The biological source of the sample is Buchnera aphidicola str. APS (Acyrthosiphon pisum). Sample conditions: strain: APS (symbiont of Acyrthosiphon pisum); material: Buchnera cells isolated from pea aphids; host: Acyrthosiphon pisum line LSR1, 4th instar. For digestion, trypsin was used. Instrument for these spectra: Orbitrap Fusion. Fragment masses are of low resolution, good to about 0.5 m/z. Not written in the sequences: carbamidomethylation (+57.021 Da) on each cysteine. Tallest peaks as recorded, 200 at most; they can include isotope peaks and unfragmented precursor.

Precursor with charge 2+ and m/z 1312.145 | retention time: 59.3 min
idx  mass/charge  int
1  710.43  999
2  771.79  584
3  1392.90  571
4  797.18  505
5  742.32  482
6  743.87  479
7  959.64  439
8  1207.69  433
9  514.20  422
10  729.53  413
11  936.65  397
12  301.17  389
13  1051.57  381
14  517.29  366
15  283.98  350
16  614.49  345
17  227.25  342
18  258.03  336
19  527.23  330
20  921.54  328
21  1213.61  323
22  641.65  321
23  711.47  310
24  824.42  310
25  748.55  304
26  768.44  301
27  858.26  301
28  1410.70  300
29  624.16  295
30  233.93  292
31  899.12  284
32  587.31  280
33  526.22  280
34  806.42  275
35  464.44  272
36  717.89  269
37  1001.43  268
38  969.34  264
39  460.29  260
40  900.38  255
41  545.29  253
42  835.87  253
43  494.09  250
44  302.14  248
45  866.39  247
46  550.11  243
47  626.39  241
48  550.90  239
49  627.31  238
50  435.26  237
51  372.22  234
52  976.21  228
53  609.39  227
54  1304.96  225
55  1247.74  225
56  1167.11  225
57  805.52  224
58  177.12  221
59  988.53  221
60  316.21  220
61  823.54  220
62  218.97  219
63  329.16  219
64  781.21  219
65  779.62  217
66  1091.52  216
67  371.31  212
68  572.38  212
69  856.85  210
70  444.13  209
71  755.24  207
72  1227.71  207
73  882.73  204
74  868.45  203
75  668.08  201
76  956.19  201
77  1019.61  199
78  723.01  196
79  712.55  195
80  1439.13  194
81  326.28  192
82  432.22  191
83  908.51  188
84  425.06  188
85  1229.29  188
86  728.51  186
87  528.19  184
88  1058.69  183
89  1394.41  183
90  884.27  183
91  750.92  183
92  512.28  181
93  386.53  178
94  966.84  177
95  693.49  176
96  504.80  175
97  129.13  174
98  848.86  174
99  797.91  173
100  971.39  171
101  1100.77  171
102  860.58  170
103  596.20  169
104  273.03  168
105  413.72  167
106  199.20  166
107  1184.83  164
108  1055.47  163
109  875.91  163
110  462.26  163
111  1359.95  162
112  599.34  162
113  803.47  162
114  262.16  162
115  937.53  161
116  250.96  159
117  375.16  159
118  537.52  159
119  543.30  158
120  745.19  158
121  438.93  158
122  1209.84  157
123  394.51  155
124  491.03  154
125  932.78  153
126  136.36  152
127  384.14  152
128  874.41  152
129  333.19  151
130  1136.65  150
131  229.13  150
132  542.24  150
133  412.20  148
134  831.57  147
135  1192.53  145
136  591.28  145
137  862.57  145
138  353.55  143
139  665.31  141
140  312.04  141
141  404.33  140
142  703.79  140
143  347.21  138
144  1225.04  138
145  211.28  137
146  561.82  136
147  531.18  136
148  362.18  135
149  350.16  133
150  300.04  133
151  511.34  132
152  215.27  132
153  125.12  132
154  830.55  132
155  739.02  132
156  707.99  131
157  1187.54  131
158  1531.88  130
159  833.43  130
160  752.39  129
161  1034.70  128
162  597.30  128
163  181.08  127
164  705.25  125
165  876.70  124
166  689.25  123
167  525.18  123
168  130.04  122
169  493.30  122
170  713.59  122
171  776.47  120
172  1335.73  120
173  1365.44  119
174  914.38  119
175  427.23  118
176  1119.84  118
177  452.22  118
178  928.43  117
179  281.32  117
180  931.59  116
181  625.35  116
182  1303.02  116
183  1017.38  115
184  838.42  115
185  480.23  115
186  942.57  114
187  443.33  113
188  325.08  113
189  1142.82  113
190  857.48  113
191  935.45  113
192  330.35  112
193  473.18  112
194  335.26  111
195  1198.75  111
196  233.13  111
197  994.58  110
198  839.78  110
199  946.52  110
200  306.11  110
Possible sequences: {"MDQGILVTELMGQGVDIINGNYSR": "90%"}
Formula: C111H183N31O38S2
Calculated mass: 2622.2782 Da
Explained intensity: 16%
Bond coverage: 11 of 23
Stretches of unproven order: M1-Q3, L6-M11, G14-V15, N19-Y22, S23-R24
Fragment annotation: [(229.13, "b2-H2O"), (262.16, "y2"), (347.21, "a3"), (375.16, "b3"), (432.22, "b4"), (517.29, "a5"), (527.23, "b5-H2O"), (545.29, "b5"), (710.43, "y6"), (711.47, "y6 isotope"), (729.53, "a7"), (805.52, "y7-H2O"), (823.54, "y7"), (830.55, "a8"), (936.65, "y8"), (937.53, "y8 isotope"), (1051.57, "y9"), (1207.69, "y11"), (1213.61, "b11-H2O"), (1335.73, "y12"), (1392.90, "y13")]